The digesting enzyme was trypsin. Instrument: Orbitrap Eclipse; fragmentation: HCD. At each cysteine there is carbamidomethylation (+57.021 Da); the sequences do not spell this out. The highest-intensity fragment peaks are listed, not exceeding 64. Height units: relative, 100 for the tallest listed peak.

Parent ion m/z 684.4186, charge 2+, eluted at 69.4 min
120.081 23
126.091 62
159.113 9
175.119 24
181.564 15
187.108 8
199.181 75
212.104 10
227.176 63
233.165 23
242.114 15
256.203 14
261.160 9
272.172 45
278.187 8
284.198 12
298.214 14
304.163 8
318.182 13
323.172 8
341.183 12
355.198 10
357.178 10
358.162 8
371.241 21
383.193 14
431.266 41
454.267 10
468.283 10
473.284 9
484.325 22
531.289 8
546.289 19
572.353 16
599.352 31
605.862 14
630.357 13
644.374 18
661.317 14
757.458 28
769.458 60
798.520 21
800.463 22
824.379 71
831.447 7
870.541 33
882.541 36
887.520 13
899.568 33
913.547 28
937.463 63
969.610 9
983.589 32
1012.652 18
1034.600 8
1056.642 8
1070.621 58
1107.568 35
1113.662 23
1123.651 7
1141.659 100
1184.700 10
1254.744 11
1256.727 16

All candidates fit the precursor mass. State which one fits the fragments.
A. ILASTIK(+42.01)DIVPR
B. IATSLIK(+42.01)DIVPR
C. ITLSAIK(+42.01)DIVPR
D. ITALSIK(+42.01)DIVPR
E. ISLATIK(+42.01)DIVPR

ILASTIK(+42.01)DIVPR, labeled A. For the b and y ions, the match counts are 13 for A, 8 for B, 8 for C, 8 for D and 9 for E.

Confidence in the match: very strong
Ions assigned: 126.091: imm(K(ac)-NH3) | 175.119: y1 | 199.181: a2 | 227.176: b2 | 256.203: internal-IK(+42.01)-CO | 272.172: y2 | 284.198: internal-IK(+42.01) | 298.214: b3 | 371.241: y3 | 468.283: b5-H2O | 484.325: y4 | 599.352: y5 | 769.458: y6 | 882.541: y7 | 983.589: y8 | 1070.621: y9 | 1123.651: y10-H2O | 1141.659: y10 | 1254.744: y11